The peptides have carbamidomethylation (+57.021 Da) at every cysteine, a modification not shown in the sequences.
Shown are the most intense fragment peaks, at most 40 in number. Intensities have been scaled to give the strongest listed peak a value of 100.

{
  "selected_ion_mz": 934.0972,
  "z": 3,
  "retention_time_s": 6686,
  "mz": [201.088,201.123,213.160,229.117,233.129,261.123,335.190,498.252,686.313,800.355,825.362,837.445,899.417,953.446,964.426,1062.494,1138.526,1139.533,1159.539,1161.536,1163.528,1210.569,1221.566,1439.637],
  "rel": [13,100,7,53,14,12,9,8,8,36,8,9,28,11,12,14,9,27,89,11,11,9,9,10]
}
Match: DIMDFWRPNYTTTPYVNGMYSTK
Estimated probability: 90%
Not ruled out: n/a
Mods: none | Monoisotopic mass: 2799.2673 Da | Precursor error: +0.9 ppm | Backbone bonds with an ion: 10 of 22 | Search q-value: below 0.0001 | Protein match: Hydroxymethylglutaryl-CoA synthase (IGS65_003480, A0AAX1K430) | Residues: 181-203 | Measured neutral mass: 2799.270 Da | Order not fixed by the main ion series: D1-I2, M3-R7, P8-T11, G18-M19, S21-K23
Matched peaks: 201.123 is a2; 1159.539 is y10; 229.117 is b2; 800.355 is y7; 899.417 is y8; 233.129 is internal PY-CO; 1062.494 is y9; 964.426 is b7; 261.123 is internal PY; 1439.637 is b11; 335.190 is y3; 498.252 is y4; 686.313 is y6

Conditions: organism=Streptococcus mutans serotype C. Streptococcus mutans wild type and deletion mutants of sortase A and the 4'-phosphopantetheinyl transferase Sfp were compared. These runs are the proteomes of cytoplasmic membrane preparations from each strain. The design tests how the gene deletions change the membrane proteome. Sample conditions: material: cytoplasmic membrane; medium: Terleckyj defined medium; genotype: srtA deletion. The protease used was trypsin. MS used: Q Exactive HF.